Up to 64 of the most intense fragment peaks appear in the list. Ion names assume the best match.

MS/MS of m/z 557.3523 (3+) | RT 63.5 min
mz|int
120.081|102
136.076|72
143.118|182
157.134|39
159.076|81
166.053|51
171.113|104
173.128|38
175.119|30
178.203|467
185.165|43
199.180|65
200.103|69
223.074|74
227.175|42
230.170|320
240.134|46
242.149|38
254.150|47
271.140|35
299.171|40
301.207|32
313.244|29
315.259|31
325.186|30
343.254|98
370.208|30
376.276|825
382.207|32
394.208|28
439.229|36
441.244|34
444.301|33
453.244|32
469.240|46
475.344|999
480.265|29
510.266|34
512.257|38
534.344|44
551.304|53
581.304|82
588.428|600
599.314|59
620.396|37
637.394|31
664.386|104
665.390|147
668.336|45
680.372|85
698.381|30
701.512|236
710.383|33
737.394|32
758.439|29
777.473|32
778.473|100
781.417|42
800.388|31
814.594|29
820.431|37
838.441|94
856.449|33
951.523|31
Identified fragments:
376.28  y1 +K[+229.1629]
475.34  y2 +V
588.43  y3 +I
701.51  y4 +L
814.59  y5 +L
171.11  b2 +AV
242.15  b3 +A
370.21  b4 +Q
441.24  b5 +A
599.31  b7 +GT
698.38  b8 +V
856.45  b10 +GT
581.30  b7-H2O
680.37  b8-H2O
737.39  b9-H2O
838.44  b10-H2O
951.52  b11-H2O
143.12  a2
159.08  int GT
199.18  int LL-CO
200.10  int AQ
227.18  int LL
271.14  int AQA
299.17  int VAQ
230.17  tag ion
Likeliest peptide: AVAQAGTVGTLLIVK[+229.1629] (very strong)
PTMs: a TMT 6/10/11-plex tag on K15
Chemical formula: C73[13C]4H137N18[15N]O21
Calculated monoisotopic mass: 1669.0341 Da
Mass error: +0.6 ppm
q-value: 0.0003
Protein: Triokinase/FMN cyclase (Tkfc, Q8VC30)
Neutral mass: 1669.035 Da
Order taken from the database: A1-V2, G6-T7, G9-T10

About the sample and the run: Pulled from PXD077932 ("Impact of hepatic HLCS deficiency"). Sample source (organism): Mus musculus. Conditions of this sample: run type: fraction series; material: liver; genotype: Hlcs floxed; time: 24 h fasted; tmt mix: eGFP-injected control and iCre-injected Hlcs liver knockout; fraction: 7. The proteins underwent trypsin digestion. Acquisition details: instrument Orbitrap Fusion Lumos, fragmentation HCD.